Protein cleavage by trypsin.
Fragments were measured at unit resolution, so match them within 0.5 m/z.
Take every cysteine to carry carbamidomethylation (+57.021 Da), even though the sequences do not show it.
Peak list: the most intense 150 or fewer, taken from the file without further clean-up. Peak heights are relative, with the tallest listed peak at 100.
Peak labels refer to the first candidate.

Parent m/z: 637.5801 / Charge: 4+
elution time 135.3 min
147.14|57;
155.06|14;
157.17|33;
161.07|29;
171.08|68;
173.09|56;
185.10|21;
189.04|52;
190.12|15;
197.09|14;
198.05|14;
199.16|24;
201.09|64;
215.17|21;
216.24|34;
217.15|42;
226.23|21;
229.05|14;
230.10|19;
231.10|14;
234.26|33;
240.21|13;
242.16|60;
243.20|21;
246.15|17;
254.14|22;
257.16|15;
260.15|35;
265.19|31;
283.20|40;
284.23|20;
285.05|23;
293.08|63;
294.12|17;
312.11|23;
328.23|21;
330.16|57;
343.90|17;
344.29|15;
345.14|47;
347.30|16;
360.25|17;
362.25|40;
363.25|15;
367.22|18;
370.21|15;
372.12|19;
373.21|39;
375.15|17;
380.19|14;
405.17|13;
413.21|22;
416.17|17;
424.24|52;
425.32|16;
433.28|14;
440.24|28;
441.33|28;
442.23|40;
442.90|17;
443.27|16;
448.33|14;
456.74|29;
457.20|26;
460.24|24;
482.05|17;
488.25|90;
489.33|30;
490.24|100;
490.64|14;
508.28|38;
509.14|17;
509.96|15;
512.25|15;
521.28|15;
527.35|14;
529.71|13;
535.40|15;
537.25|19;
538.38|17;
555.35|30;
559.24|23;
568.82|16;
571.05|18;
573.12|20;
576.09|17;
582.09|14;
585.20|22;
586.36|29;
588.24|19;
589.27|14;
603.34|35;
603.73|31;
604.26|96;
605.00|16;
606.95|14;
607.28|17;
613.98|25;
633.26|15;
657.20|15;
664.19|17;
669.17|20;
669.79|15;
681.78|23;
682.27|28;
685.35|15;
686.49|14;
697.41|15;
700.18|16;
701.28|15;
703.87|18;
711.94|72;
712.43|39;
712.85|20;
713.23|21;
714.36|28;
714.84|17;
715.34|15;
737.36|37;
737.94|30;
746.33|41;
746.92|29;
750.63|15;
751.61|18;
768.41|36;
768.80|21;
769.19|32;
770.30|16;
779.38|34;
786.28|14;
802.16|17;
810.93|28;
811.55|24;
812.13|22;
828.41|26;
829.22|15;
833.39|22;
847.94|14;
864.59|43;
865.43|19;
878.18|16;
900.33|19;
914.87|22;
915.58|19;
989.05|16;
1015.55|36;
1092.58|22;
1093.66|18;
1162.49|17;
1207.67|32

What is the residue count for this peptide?
A total of 22 residues.

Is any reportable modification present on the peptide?
Modifications to report: none.

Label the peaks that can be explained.
y4 (490.24), y12²⁺ (711.94), b2-H2O (171.08), b3-H2O (242.16), y1 (147.14), b2 (189.04), y7 (864.59), y3 (362.25), b5-H2O or b8²⁺ (442.23), b4 (373.21), y13²⁺ (768.41), y5 (603.34), b3 (260.15), y2 (234.26), b6-H2O (555.35), a2 (161.07), y5-NH3 (586.36), b5 (460.24), y9 (1092.58), b11²⁺ (606.95)

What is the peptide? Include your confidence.
STAISLFYELSENDLNFIKQSK (99%)

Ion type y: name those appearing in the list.
y1, y2, y3, y4, y5, y7, y9, y12 and y13.